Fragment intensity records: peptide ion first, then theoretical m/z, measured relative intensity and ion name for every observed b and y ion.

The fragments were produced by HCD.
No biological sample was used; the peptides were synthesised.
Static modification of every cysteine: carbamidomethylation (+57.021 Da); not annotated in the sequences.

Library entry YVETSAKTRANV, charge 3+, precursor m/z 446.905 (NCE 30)
118.086(1) (y1);
232.129(1) (y2);
263.139(11) (b2);
344.709(3) (y6²⁺);
380.227(4) (y7²⁺);
423.743(18) (y8²⁺);
459.267(4) (y4);
474.267(37) (y9²⁺);
538.788(100) (y10²⁺);
560.315(22) (y5);
588.323(61) (y11²⁺);
611.315(1) (b11²⁺);
688.410(15) (y6);
759.447(10) (y7);
846.479(13) (y8);
947.527(8) (y9)

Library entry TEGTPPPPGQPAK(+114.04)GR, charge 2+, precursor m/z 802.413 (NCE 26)
231.098(1) (b2);
389.167(3) (b4);
486.219(1) (b5);
511.281(7) (y9²⁺);
559.807(4) (y10²⁺);
583.272(1) (b6);
608.333(100) (y11²⁺);
642.368(3) (y5);
687.368(1) (y13²⁺);
924.501(2) (y8);
1021.554(5) (y9);
1118.607(9) (y10);
1215.659(10) (y11)

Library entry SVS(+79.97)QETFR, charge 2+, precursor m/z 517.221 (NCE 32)
175.119(30) (y1);
187.108(51) (b2);
322.187(24) (y2);
354.106(6) (b3);
423.235(71) (y3);
552.278(100) (y4);
680.336(56) (y5);
847.335(64) (y6)

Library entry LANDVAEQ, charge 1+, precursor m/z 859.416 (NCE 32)
147.076(23) (y1);
185.128(20) (b2);
276.119(11) (y2);
299.171(17) (b3);
347.156(14) (y3);
414.198(100) (b4);
513.267(20) (b5);
584.304(14) (b6)